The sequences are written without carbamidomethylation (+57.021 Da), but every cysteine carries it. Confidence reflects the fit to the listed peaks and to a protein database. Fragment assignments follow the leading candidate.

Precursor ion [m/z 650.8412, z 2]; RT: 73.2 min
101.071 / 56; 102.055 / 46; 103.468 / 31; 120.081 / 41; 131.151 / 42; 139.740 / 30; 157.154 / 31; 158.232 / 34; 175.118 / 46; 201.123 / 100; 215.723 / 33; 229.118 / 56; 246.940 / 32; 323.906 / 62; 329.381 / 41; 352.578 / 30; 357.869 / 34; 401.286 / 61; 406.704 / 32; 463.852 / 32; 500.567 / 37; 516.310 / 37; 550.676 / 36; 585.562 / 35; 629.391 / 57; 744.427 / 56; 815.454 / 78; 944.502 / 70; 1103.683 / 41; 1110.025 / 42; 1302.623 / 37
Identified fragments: immonium Q at 101.07 | immonium E at 102.06 | y1 at 175.12 | a2 at 201.12 | b2 at 229.12 | y3 at 401.29 | y4 at 516.31 | y5 at 629.39 | y6 at 744.43 | y7 at 815.45 | y8 at 944.50
Ranked matches: {"DLQEADLDLLR": "99%"}
PTMs: none
Elemental formula: C55H93N15O21
Mass error: +0.6 ppm
Matched intensity: 48%
Backbone bonds with an ion: 8 of 10
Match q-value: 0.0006
Species: Homo sapiens
Observed mass: 1299.668 Da
Stretches of unproven order: D1-L2

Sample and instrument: The material is from Homo sapiens. Recorded for this sample: strain: VCaP; material: prostate cancer cell line. The proteins had been digested by trypsin. Instrument and fragmentation method: Q Exactive Plus, HCD.